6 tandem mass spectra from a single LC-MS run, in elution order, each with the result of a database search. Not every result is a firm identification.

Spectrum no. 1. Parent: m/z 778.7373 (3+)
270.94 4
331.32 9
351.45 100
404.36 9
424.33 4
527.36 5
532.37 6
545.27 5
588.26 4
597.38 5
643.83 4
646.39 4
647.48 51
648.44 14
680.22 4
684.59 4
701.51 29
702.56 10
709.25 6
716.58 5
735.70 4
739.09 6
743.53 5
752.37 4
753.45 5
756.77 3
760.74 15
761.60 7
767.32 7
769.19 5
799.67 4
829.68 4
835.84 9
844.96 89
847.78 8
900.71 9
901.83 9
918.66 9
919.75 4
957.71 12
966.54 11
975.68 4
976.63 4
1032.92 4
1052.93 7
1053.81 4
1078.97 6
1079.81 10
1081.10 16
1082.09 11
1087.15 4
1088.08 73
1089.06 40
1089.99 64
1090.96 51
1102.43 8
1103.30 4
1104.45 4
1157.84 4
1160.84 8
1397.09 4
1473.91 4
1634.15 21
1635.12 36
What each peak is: 331.32 y2 | 351.45 y6^2 | 404.36 b1 | 532.37 b2 | 597.38 y5-NH3 | 647.48 b3 | 648.44 b3 iso1 | 701.51 y6 | 702.56 y6 iso1 | 743.53 b4-NH3 | 829.68 b5-H2O | 835.84 y17-H2O^2 or y17-NH3^2 | 900.71 b6-H2O | 901.83 y18^2 | 918.66 b6 | 919.75 b6 iso1 | 957.71 b7-H2O or y19-NH3^2 | 975.68 b7 | 1160.84 b9 | 1634.15 b14
Peptide candidates:
- [TMTpro]-VQDLSAGGQGSLTDSGPERR [99%]
Molecular formula: C89[13C]7H161N29[15N]2O36
Theoretical neutral mass: 2333.1896 Da
Intensity explained: 36%
Protein: Alpha-taxilin (TXLNA, P40222)
Measured neutral mass: 2333.190 Da

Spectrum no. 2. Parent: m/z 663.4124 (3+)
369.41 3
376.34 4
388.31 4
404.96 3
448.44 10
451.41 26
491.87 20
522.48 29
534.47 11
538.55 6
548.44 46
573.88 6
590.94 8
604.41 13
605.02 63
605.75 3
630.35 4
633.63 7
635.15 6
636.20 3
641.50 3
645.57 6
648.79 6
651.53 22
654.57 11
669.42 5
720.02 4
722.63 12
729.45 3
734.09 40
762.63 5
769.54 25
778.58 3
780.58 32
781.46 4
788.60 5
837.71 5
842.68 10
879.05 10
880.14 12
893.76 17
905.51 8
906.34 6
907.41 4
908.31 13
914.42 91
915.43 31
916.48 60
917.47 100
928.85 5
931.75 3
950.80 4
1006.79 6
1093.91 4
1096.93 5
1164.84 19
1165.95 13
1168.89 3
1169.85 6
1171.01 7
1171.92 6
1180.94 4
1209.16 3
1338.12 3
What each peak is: 369.41 b1^2 | 404.96 b2^2 | 448.44 b3^2 | 451.41 y1 | 491.87 b4^2 | 522.48 y2 | 548.44 b5^2 | 590.94 y8^2 | 605.02 b6^2 | 651.53 y3 | 734.09 b8^2 | 762.63 y4-H2O | 769.54 b9^2 | 780.58 y4 | 781.46 y4 iso1 | 893.76 y5 | 1006.79 y6
Peptide candidates:
- [TMTpro]-K[TMTpro]ASSLIEEAK[TMTpro] [99%]
Molecular formula: C70[13C]21H157N15[15N]6O26
Theoretical neutral mass: 1987.2135 Da
Intensity explained: 39%
Protein: Talin-1 (TLN1, Q9Y490)
Measured neutral mass: 1987.215 Da
Specificity: one end was not made by the enzyme

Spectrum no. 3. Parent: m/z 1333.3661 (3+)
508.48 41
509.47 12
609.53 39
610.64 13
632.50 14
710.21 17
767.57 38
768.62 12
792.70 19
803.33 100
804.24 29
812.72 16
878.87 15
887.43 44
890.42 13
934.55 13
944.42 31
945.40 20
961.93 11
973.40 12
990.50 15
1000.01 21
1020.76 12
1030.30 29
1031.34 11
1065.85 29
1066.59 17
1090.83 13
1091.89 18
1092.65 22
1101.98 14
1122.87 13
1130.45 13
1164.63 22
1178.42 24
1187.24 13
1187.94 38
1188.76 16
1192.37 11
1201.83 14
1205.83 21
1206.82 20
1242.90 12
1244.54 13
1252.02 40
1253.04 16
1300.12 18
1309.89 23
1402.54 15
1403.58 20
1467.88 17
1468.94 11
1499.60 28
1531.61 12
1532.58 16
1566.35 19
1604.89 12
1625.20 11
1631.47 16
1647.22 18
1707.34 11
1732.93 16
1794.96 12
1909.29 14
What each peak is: 1178.42 b11 | 1187.24 y20-H2O^2 | 1467.88 y26^2 | 1531.61 y28^2 | 1625.20 b30^2
Peptide candidates:
- [TMTpro]-MAAMAVGGAGGSRVSSGRDLN[Deamidated]C[Carbamidomethyl]VPEIADTLGAVAK[TMTpro] [55%]
Measured neutral mass: 3997.076 Da

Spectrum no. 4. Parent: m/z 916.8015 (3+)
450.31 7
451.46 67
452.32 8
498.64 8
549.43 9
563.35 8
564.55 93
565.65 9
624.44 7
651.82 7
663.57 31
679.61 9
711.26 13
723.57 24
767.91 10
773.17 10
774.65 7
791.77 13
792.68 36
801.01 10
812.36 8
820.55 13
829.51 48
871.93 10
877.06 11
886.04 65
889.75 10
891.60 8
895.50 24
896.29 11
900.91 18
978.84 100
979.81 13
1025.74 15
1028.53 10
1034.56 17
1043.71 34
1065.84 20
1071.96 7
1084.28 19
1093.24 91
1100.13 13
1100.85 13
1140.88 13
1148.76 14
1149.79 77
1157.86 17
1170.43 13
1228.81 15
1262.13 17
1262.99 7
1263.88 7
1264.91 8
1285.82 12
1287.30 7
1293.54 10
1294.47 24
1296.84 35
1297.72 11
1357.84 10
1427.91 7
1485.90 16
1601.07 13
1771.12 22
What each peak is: 451.46 y1 | 564.55 y2 | 565.65 y2 iso1 | 624.44 b3 | 663.57 y3 | 679.61 b9^2 | 723.57 b4 | 774.65 y4-H2O | 792.68 y4 | 801.01 b11^2 | 820.55 b12-H2O^2 | 829.51 b12^2 | 877.06 b13-H2O^2 | 886.04 b13^2 | 895.50 b5-H2O | 978.84 y6 | 979.81 y6 iso1 | 1028.53 b6 | 1034.56 b16-H2O^2 | 1043.71 b16^2 | 1084.28 b17-H2O^2 | 1093.24 b17^2 | 1148.76 y8 | 1157.86 b7 | 1228.81 b8 | 1357.84 b9 | 1485.90 b10 | 1771.12 b13
Peptide candidates:
- [TMTpro]-M[Oxidation]ATVW[Trp->Kynurenin]DEAEQDGIGEEVLK[TMTpro] [85%]
Molecular formula: C106[13C]14H192N24[15N]4O42S
Theoretical neutral mass: 2747.3821 Da
Intensity explained: 63%
Protein: 26S proteasome regulatory subunit 6A (PSMC3, P17980)
Measured neutral mass: 2747.383 Da

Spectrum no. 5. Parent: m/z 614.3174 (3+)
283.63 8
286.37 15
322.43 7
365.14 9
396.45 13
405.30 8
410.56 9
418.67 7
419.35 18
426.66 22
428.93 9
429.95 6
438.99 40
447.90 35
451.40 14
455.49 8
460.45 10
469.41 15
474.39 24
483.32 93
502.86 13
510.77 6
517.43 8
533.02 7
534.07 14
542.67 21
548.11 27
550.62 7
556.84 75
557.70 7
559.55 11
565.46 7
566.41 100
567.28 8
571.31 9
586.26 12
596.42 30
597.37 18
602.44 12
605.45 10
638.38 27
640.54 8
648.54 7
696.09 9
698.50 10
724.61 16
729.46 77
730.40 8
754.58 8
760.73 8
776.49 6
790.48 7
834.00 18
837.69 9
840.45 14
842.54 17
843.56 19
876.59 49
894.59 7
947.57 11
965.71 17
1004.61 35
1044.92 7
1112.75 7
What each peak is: 322.43 y2 | 438.99 y6^2 | 447.90 b5^2 | 451.40 y3-H2O | 469.41 y3 | 474.39 y7^2 or b6-H2O^2 | 483.32 b6^2 | 502.86 y8^2 | 548.11 b7-H2O^2 | 556.84 b7^2 | 559.55 y9^2 | 566.41 y4 | 567.28 y4 iso1 | 596.42 b2 | 638.38 b8^2 | 724.61 b3 | 729.46 y5 | 730.40 y5 iso1 | 760.73 b10^2 | 834.00 b11^2 | 837.69 b4 | 876.59 y6 | 894.59 b5 | 947.57 y7 | 965.71 b6 | 1004.61 y8 | 1112.75 b7
Peptide candidates:
- [TMTpro]-W[Trp->Kynurenin]TQLGAFYPFM[Oxidation]R [85%]
Molecular formula: C81[13C]7H126N18[15N]2O21S
Theoretical neutral mass: 1839.9303 Da
Intensity explained: 67%
Protein: Lysosomal alpha-glucosidase (GAA, P10253)
Measured neutral mass: 1839.930 Da

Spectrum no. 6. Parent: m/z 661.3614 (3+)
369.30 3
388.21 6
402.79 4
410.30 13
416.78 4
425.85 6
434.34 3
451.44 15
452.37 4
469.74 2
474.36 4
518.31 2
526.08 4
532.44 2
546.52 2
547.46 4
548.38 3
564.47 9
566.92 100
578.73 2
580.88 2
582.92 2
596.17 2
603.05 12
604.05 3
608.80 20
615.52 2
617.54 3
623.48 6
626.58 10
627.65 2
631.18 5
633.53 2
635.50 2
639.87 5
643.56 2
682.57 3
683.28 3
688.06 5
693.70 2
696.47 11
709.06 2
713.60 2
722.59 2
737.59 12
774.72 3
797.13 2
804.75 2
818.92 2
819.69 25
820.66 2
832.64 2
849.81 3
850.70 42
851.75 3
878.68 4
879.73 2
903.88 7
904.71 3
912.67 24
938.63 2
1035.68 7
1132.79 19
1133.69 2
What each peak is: 434.34 b1 | 518.31 y8^2 | 547.46 b2 | 566.92 y9^2 | 623.48 y10^2 | 626.58 b8-H2O^2 | 635.50 b8^2 | 696.47 y5-NH3 | 713.60 y5 | 737.59 b3 | 832.64 b4-H2O | 850.70 b4 | 851.75 b4 iso1 | 938.63 y7 | 1035.68 y8 | 1132.79 y9 | 1133.69 y9 iso1
Peptide candidates:
- [TMTpro]-EIW[Trp->Kynurenin]LPPPQFYEVR [90%]
Molecular formula: C89[13C]7H141N19[15N]2O24
Theoretical neutral mass: 1981.0634 Da
Intensity explained: 49%
Protein: Acyl-coenzyme A diphosphatase NUDT19 (NUDT19, A8MXV4)
Measured neutral mass: 1981.062 Da

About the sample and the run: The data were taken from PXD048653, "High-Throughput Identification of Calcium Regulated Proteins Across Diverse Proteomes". The sample derives from Homo sapiens. HEK293T lysate mixed with EGTA, CaCl2, MgCl2 or both, heated 42-62 °C, soluble fraction collected; reduced, alkylated, SP3 cleanup, LysC/trypsin digestion, TMTpro labelling, fractionation; Orbitrap Eclipse LC-MS/MS. Enzymatic digestion was performed using trypsin. Which instrument and fragmentation? Orbitrap Eclipse and CID. Expect fragment mass errors of up to 0.5 m/z.